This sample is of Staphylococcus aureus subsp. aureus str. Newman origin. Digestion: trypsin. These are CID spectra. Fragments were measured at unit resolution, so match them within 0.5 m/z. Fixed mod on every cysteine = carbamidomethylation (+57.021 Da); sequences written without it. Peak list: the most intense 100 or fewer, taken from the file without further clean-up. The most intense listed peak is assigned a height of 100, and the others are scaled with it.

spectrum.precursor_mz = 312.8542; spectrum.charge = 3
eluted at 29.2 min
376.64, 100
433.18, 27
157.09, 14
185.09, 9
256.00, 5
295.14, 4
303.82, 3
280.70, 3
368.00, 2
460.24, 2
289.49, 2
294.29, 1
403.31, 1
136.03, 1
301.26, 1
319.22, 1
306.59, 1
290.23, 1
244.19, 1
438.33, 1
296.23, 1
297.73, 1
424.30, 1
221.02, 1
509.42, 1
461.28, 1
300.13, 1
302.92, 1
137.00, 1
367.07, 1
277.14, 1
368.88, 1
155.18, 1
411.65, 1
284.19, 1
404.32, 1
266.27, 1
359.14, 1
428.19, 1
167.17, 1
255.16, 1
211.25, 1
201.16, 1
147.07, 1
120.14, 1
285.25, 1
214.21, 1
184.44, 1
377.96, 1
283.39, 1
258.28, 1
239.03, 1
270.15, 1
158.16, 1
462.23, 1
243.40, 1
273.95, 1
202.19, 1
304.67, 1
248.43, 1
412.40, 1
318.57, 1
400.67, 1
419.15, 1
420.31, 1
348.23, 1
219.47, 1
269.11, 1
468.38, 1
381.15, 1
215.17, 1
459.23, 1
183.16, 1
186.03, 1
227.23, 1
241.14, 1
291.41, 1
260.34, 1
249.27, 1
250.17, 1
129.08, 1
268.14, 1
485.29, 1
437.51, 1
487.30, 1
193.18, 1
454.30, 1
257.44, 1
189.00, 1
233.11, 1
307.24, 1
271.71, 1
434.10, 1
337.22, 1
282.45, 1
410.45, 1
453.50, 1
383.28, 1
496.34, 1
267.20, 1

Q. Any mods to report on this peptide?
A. Yes (a heavy SILAC label on K7 and a heavy SILAC label on K8).

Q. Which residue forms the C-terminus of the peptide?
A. Lysine (K)

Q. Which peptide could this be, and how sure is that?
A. ALDQAFK(+8)K(+8), 0.99

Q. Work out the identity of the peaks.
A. 376.64 is y6++, 433.18 is y7++, 185.09 is b2, 157.09 is a2

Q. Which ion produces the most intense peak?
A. At m/z 376.64: y6++, corresponding to the last 6 residues (DQAFKK), charge 2+.

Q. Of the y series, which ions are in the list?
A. y6 and y7.